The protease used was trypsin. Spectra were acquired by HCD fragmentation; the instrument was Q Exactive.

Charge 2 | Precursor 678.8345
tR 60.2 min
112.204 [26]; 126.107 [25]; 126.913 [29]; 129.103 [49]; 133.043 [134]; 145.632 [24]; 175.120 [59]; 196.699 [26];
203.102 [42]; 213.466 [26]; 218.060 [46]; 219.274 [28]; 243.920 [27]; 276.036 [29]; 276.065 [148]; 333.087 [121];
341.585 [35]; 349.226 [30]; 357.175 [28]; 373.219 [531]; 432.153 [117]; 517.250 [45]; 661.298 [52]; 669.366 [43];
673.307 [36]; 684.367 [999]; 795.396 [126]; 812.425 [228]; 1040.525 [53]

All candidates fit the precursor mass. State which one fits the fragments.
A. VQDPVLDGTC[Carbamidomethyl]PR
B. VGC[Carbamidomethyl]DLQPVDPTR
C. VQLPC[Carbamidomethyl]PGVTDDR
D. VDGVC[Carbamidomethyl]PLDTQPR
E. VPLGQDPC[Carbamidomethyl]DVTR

B, which is VGC[Carbamidomethyl]DLQPVDPTR. A count of matched b and y ions gives 1 for A, 7 for B, 1 for C, 1 for D and 1 for E.

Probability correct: 99%
Annotated peaks:
- 175.120: y1
- 373.219: y3
- 684.367: y6
- 812.425: y7
- 1040.525: y9
- 432.153: b4
- 673.307: b6
- 795.396: y7-NH3
- 129.103: a2
- 218.060: int. GC[Carbamidomethyl]
- 276.065: int. C[Carbamidomethyl]D
- 333.087: int. GC[Carbamidomethyl]D
- 357.175: int. DLQ
- 133.043: C(cam) immonium